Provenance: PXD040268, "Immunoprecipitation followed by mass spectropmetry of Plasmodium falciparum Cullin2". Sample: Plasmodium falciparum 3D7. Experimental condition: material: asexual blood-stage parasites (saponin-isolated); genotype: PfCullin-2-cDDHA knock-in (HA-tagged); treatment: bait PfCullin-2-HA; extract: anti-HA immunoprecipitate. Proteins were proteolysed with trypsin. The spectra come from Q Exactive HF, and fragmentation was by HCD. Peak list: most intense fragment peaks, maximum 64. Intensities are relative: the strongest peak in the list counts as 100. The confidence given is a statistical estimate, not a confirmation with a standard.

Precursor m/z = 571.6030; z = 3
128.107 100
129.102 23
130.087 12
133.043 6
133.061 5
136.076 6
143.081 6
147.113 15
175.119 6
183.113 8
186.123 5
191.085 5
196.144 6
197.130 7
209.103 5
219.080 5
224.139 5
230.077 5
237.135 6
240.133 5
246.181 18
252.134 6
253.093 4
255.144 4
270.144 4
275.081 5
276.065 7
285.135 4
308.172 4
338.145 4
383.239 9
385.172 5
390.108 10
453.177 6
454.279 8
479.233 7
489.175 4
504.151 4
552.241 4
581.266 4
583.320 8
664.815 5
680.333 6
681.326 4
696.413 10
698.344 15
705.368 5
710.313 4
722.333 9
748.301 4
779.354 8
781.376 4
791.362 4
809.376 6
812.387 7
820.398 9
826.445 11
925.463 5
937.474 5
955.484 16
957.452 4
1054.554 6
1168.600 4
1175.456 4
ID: [Acetyl]-INDC[Carbamidomethyl]NVEKDEAHVK (probable, 90%)
Formula: C70H113N21O27S | Calculated mass: 1711.7835 Da | Mass error: +2.1 ppm | Matched intensity: 69% | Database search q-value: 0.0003 | From protein: Merozoite surface protein 1 (MSP1, Q8I0U8) | Residues: 1525-1538 | Taxon: Plasmodium falciparum | Residues whose order the peaks leave open: none
Ion assignments: a1 at 128.107 | y1-H2O at 129.102 | y2 at 246.181 | y8 at 955.484 | y6 at 698.344 | y1 at 147.113 | y1-NH3 at 130.087 | y7 at 826.445 | internal NDC[Carbamidomethyl] at 390.108 | y3 at 383.239 | y12++ at 722.333 | y13++ at 779.354 | y5 at 583.320 | y4 at 454.279 | internal DC[Carbamidomethyl] at 276.065 | internal HV at 237.135 | y6-H2O at 680.333 | y9 at 1054.554 | internal DEAH at 453.177 | b2-H2O at 252.134 | Imm-C(cam) at 133.043 | internal C[Carbamidomethyl]N at 275.081 | internal AH at 209.103 | y11++ at 664.815 | b3 at 385.172 | y8-H2O at 937.474 | internal ND at 230.077 | internal DC[Carbamidomethyl]NV at 489.175 | internal AHV at 308.172 | internal NDC[Carbamidomethyl]N at 504.151 | y6-NH3 at 681.326 | internal EAH at 338.145 | b2 at 270.144 | y10 at 1168.600